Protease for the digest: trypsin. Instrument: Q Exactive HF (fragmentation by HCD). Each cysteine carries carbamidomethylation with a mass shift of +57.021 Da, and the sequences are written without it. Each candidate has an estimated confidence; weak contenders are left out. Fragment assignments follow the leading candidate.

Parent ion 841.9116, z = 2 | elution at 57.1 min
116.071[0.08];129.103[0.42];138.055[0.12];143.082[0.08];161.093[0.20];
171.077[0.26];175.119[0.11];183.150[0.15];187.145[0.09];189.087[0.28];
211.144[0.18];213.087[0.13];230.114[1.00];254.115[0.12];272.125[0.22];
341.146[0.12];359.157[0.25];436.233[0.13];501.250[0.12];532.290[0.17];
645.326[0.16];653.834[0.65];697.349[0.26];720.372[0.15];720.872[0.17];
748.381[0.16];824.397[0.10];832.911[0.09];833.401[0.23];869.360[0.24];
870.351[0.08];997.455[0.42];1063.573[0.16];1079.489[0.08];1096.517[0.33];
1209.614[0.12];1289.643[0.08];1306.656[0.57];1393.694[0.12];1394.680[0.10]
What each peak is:
  869.36 y7
  997.46 y8
  1096.52 y9
  1209.61 y10
  1306.66 y11
  653.83 y11++
  1393.69 y12
  697.35 y12++
  189.09 b2
  1079.49 y9-NH3
  1289.64 y11-NH3
  645.33 y11-NH3++
  171.08 b2-H2O
  272.13 b3-H2O
  359.16 b4-H2O
  161.09 a2
  832.91 precursor-H2O++
  833.40 precursor-NH3++
  183.15 int PI-CO
  211.14 int PI
Leading candidate: TSTSPIVKSFNRGEC
ID confidence: high, 99%
Mods: only the fixed ones
Theoretical neutral mass: 1681.8094 Da
Bonds covered: 7 of 14